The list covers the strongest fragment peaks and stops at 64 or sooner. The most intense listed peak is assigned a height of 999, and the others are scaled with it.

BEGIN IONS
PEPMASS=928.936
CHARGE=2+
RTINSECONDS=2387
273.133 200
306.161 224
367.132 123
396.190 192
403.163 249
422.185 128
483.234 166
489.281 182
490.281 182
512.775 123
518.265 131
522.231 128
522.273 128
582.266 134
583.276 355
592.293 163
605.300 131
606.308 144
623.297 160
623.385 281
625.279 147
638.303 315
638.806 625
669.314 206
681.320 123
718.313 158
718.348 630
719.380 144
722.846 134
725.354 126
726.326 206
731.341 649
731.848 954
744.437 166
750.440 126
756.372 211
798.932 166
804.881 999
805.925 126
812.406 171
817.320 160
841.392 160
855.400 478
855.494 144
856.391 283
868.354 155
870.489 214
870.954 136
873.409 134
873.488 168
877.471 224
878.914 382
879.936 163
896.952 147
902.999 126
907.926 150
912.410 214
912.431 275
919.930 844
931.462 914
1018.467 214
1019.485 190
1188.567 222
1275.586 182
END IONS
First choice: TFFWSGLYHNDLNSR
Conf.: 99%
Modified residues: none; Intensity explained: 41%; Bond coverage: 9 of 14; Measured neutral mass: 1855.857 Da; Order not shown by the fragments: T1-F2, N10-D11, L12-R15
Peak identities:
804.881  y13++
731.848  y12++ isotope
919.930  precursor-H2O++
731.341  y12++
718.348  y6
855.400  y7
638.303  y11++
1188.567  y10
1018.467  y8
669.314  b5
726.326  b6
396.190  b3
489.281  y4
1275.586  y11
582.266  b4
722.846  y12-NH3++
367.132  int. HND

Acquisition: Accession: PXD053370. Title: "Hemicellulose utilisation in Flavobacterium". The sample analysed here came from Flavobacterium sp. F52. Sample details: material: whole cells; medium: minimal A medium with glucose. Protein cleavage by trypsin. These spectra were measured on Orbitrap Fusion.